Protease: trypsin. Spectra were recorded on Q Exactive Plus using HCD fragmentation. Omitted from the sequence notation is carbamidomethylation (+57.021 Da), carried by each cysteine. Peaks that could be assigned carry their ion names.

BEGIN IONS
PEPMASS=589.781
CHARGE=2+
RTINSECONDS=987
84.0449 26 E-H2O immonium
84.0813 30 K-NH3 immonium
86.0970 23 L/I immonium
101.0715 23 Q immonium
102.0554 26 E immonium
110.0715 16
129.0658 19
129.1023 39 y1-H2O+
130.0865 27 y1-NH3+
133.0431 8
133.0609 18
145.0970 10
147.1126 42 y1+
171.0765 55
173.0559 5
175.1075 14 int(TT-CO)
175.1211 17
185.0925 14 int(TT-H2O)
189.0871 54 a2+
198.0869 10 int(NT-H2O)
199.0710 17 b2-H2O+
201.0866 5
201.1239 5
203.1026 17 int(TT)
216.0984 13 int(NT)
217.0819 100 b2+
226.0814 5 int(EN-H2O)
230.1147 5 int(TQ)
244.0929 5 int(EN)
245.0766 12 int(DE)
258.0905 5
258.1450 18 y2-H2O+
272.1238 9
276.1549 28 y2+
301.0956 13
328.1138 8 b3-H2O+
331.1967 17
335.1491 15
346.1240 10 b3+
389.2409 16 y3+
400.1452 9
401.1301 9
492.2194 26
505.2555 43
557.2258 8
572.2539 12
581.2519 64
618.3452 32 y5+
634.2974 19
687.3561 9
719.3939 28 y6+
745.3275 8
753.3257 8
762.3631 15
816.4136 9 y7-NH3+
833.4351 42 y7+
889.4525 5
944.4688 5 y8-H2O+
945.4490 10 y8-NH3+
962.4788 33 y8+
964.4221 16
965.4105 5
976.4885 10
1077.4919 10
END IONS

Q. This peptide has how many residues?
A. Residues: 10.

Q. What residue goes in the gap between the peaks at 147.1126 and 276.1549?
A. A gap of 129.0423 fits glutamate (E), residue mass 129.0426.

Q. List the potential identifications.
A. TDENTTQIEK 0.99

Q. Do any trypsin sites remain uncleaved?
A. It has none.